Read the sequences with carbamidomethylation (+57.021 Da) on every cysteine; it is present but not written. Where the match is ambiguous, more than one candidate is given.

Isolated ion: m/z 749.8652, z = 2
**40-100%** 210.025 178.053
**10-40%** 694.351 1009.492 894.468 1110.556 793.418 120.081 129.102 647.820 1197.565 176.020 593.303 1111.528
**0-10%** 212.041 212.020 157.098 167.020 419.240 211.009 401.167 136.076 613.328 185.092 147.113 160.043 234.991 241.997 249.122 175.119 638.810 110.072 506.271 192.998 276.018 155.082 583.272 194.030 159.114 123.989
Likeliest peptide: FGPSTDTVTSSPFR
Probability correct: 99%
Mods: none; Chemical formula: C66H99N17O23; Backbone bonds with an ion: 10 of 13; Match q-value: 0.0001; Residues the ladder does not order: F1-G2, S4-T5, P12-F13
Peak assignments: {"imm(F)": 120.081, "y1+": 175.119, "int PSTD": 401.167, "y3+": 419.240, "y4+": 506.271, "y5+": 593.303, "y12-H2O++": 638.810, "y12++": 647.820, "y6+": 694.351, "y7+": 793.418, "y8+": 894.468, "y9+": 1009.492, "y11+": 1197.565}

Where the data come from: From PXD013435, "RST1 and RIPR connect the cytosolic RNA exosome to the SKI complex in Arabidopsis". The sample analysed here came from Arabidopsis thaliana. Sample conditions: strain: Col-0; material: flower buds. Digestion protease: trypsin. Mass spectrometer used: Q Exactive.